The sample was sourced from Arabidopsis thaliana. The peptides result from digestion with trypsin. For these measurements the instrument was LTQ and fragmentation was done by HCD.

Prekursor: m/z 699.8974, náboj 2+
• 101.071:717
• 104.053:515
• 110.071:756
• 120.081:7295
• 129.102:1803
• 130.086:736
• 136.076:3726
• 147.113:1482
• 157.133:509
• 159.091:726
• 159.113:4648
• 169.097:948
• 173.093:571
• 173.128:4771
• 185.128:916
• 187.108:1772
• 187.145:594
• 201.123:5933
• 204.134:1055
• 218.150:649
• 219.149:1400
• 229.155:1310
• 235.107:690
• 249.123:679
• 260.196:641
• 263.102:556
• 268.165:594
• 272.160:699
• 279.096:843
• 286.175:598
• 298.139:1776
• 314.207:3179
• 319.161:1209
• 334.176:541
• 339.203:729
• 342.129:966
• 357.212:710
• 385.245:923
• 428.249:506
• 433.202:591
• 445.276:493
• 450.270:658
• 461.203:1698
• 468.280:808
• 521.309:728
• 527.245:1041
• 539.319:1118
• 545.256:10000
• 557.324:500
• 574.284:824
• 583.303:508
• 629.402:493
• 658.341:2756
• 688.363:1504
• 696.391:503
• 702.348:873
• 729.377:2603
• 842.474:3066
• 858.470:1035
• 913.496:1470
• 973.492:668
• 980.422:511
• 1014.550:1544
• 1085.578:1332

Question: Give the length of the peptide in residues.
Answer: It has 14 residues.

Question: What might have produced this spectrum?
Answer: SLLATALALPEDGK (firm, 99%)

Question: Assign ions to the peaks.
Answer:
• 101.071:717 [none]
• 104.053:515 [none]
• 110.071:756 [none]
• 120.081:7295 [none]
• 129.102:1803 [y1-H2O]
• 130.086:736 [y1-NH3]
• 136.076:3726 [none]
• 147.113:1482 [y1]
• 157.133:509 [internal-LA-CO]
• 159.091:726 [none]
• 159.113:4648 [none]
• 169.097:948 [none]
• 173.093:571 [internal-AT]
• 173.128:4771 [a2]
• 185.128:916 [internal-LA]
• 187.108:1772 [y2-NH3]
• 187.145:594 [none]
• 201.123:5933 [b2]
• 204.134:1055 [y2]
• 218.150:649 [none]
• 219.149:1400 [none]
• 229.155:1310 [none]
• 235.107:690 [none]
• 249.123:679 [none]
• 260.196:641 [none]
• 263.102:556 [none]
• 268.165:594 [internal-LAT-H2O]
• 272.160:699 [none]
• 279.096:843 [none]
• 286.175:598 [internal-LAT]
• 298.139:1776 [none]
• 314.207:3179 [b3]
• 319.161:1209 [y3]
• 334.176:541 [none]
• 339.203:729 [none]
• 342.129:966 [internal-PED]
• 357.212:710 [internal-LATA]
• 385.245:923 [b4]
• 428.249:506 [none]
• 433.202:591 [none]
• 445.276:493 [none]
• 450.270:658 [none]
• 461.203:1698 [none]
• 468.280:808 [b5-H2O]
• 521.309:728 [none]
• 527.245:1041 [y5-H2O]
• 539.319:1118 [b6-H2O]
• 545.256:10000 [y5]
• 557.324:500 [b6]
• 574.284:824 [none]
• 583.303:508 [none]
• 629.402:493 [none]
• 658.341:2756 [y6]
• 688.363:1504 [none]
• 696.391:503 [none]
• 702.348:873 [none]
• 729.377:2603 [y7]
• 842.474:3066 [none]
• 858.470:1035 [none]
• 913.496:1470 [y9]
• 973.492:668 [none]
• 980.422:511 [none]
• 1014.550:1544 [y10]
• 1085.578:1332 [y11]

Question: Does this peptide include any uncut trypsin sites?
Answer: None were missed.

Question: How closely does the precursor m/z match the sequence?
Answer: Theoretical m/z = 699.8956, thus error = +2.6 ppm.

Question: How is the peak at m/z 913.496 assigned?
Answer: m/z 913.496 is y9: the last 9 residues (ALALPEDGK), charge 1+.